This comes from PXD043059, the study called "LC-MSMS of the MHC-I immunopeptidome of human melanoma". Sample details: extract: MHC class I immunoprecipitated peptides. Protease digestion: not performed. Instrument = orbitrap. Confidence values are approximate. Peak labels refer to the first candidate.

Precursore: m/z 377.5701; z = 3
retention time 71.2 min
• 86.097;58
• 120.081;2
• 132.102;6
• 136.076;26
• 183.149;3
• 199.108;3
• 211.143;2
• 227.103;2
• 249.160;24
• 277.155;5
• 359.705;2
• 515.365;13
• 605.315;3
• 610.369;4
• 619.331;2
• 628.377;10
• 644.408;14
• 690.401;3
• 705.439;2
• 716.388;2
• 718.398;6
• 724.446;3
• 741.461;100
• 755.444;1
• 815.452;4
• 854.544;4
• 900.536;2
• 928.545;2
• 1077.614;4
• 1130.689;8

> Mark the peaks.
L/I immonium (86.097), y(1) (132.102), Y immonium (136.076), LP-28 internal (183.149), PE-28 internal (199.108), LP internal (211.143), PE internal (227.103), a(2) (249.160), b(2) (277.155), y(4) (515.365), PEVRK internal (610.369), y(5) (644.408), y(6) (741.461), y(7) (854.544), precursor (1130.689)

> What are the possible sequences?
IYLPEVRKI 99%

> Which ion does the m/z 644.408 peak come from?
Identity of m/z 644.408: y(5) - the last 5 residues (EVRKI), charge 1+.

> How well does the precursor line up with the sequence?
Calculated m/z 377.5693 implies an error of +2.2 ppm.

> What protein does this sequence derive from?
Tubby-related protein 4 (TULP4, Q9NRJ4), residues 640 to 648.

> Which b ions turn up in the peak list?
b2.